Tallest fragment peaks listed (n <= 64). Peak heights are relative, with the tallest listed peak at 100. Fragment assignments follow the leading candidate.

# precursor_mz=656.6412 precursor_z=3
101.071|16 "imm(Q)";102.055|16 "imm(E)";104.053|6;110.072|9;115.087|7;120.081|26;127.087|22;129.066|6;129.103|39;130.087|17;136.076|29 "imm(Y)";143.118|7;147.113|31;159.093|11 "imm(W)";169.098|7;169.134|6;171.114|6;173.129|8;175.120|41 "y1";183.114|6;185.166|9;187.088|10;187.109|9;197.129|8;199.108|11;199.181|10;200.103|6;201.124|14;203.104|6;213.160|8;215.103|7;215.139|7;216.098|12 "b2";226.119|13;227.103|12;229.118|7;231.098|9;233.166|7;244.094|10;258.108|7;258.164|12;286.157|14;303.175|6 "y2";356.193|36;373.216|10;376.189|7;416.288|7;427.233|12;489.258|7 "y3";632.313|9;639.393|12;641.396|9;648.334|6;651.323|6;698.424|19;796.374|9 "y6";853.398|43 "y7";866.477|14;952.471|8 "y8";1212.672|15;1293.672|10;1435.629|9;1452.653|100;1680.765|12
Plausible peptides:
#1 SQDLESVQEVGGSYWQR, probability 90%
PTMs: none | Molecular formula: C84H126N24O31 | Bonds covered: 7 of 16 | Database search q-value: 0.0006 | Protein: HEAT repeat-containing protein 1 (HEATR1, Q9H583) | Residues: 1190-1206 | Species: Homo sapiens

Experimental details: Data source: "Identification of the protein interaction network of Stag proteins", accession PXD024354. Organism(s): Homo sapiens. Conditions of this sample: strain: HCT116 RAD21-mAID-mClover OsTIR1; material: chromatin-bound protein immunoprecipitate. Peptides were produced with trypsin as the protease. The instrument used was Q Exactive. Fragment peaks have been charge-reduced to 1+ wherever their charge could be determined.